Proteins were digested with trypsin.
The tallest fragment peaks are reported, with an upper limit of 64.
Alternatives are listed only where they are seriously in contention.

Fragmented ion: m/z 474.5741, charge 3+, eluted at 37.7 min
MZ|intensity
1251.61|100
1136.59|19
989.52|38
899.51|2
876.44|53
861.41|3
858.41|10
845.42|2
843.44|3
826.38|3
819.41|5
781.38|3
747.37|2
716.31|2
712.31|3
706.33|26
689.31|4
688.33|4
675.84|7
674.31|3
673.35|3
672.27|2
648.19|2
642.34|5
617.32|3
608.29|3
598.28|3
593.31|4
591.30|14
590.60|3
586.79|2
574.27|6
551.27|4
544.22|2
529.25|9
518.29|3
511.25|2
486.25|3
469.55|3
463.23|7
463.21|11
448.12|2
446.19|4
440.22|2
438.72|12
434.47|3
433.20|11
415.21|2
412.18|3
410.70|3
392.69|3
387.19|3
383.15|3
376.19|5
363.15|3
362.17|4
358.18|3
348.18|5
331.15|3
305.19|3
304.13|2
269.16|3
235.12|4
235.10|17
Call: AVDFLGLDKDNSK
ID confidence: 99%
Matched intensity: 72%; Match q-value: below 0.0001
Fragment assignments: 331.15 y3-17 | 348.18 y3 | 376.19 DFL internal | 433.20 b4 | 438.72 y8^2 | 446.19 y4-17 | 463.21 y4 | 486.25 y9-18^2 | 529.25 b10-17^2 | 574.27 y5-17 | 591.30 y5 | 617.32 y11-18^2 | 675.84 y12^2 | 688.33 y6-18 | 689.31 y6-17 | 706.33 y6 | 819.41 y7 | 858.41 y8-18 | 876.44 y8 | 989.52 y9 | 1136.59 y10 | 1251.61 y11